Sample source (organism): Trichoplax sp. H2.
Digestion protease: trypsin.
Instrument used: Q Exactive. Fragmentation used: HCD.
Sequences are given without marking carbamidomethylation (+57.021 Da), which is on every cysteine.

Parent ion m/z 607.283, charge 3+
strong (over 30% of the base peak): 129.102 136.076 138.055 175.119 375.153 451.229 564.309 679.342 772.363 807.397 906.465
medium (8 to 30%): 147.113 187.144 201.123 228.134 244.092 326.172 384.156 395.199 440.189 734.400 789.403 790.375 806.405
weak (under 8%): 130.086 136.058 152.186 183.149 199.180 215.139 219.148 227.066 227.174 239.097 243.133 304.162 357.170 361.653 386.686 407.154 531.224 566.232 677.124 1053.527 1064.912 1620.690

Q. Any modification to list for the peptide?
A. Yes. To report: oxidation on M2 and oxidation on M5.

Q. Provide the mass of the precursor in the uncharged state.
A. (m/z − 1.00728) × 3 = 1818.827 Da.

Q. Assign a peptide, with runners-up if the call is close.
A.
1. AM[Oxidation]SIM[Oxidation]NSFVQDIFER	0.99

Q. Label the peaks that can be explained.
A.
y6+ 807.397
y5+ 679.342
y1+ 175.119
y7+ 906.465
y4+ 564.309
y3+ 451.229
y6-NH3+ 790.375
internal VQ 228.134
internal QD 244.092
y6-H2O++ 395.199
internal SI 201.123
b5+ 566.232
y8+ 1053.527
y2+ 304.162